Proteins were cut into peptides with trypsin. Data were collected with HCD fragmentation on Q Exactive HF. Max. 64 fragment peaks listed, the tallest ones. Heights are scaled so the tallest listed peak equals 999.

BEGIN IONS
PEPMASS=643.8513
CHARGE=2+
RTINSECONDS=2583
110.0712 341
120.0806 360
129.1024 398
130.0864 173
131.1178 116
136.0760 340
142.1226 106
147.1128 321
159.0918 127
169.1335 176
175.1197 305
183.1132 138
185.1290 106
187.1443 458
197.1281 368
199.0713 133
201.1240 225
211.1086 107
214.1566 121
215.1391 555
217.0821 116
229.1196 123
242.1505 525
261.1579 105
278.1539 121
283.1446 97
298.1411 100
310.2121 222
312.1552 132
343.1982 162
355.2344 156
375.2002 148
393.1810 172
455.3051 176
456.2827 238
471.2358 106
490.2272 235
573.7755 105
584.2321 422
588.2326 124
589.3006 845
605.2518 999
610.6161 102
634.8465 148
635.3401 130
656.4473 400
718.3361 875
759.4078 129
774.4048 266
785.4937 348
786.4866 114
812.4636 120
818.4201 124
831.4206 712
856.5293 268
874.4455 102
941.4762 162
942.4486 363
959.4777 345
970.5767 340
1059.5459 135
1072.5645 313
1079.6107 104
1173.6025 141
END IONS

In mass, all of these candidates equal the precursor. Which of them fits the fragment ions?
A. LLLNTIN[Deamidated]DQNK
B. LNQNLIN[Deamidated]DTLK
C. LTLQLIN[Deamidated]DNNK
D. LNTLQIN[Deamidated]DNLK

Result: C, LTLQLIN[Deamidated]DNNK.

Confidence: 98%
Fragment ions:
y1-H2O 129.10
y1-NH3 130.09
y1 147.11
a2 187.14
b2-H2O 197.13
IN[Deamidated]-CO internal 201.12
LQ-CO internal 214.16
b2 215.14
IN[Deamidated] internal 229.12
LQ internal 242.15
y2 261.16
b3-H2O 310.21
TLQ internal 343.20
LQL internal 355.23
y3 375.20
b4 456.28
y8-H2O^2+ 471.24
y4 490.23
y5-NH3 588.23
y5 605.25
p-H2O^2+ 634.85
p-NH3^2+ 635.34
y6 718.34
y7 831.42
y8-H2O 941.48
y8-NH3 942.45
y8 959.48
y9 1072.56
y10 1173.60